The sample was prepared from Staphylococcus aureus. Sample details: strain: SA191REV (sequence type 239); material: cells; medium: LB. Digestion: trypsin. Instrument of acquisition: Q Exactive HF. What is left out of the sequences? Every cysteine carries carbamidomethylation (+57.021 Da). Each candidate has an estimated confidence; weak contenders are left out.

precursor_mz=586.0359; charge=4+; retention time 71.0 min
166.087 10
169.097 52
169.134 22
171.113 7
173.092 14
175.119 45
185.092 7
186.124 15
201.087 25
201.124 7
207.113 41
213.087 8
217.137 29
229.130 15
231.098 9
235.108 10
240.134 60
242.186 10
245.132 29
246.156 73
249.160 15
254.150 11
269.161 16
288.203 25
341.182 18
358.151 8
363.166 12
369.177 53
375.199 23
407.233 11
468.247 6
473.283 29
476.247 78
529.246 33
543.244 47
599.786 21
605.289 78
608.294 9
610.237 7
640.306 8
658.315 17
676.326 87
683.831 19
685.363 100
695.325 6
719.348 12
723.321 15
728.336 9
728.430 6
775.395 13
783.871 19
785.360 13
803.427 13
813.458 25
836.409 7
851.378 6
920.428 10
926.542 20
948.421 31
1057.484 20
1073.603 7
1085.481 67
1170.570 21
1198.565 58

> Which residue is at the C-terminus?
The residue is arginine (R).

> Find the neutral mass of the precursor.
With 1.00728 as the proton mass, (m/z − 1.00728) × 4 = 2340.114 Da.

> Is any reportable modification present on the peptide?
Modifications to report: none.

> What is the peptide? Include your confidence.
SFQIDHGYHIPAAEVAETEAR
Est. probability: 99%

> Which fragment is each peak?
169.097 is int. PA, 171.113 is int. VA, 173.092 is int. AE-CO, 175.119 is y1+, 201.087 is int. AE, 207.113 is a2+, 213.087 is int. ET-H2O, 229.130 is y2-NH3+, 231.098 is int. ET, 235.108 is b2+, 240.134 is int. PAA, 246.156 is y2+, 358.151 is int. HGY, 363.166 is b3+, 369.177 is int. PAAE, 375.199 is y3+, 468.247 is int. PAAEV, 476.247 is b4+, 543.244 is b9++, 599.786 is b10++, 605.289 is y5+, 658.315 is y6-H2O+, 676.326 is y6+, 683.831 is b12++, 719.348 is b13++, 728.336 is b6+, 775.395 is y7+, 783.871 is b14++, 785.360 is b7+, 920.428 is a8+, 948.421 is b8+, 1057.484 is a9+, 1085.481 is b9+, 1170.570 is a10+, 1198.565 is b10+

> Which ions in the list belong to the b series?
b2, b3, b4, b6, b7, b8, b9, b10, b12, b13 and b14.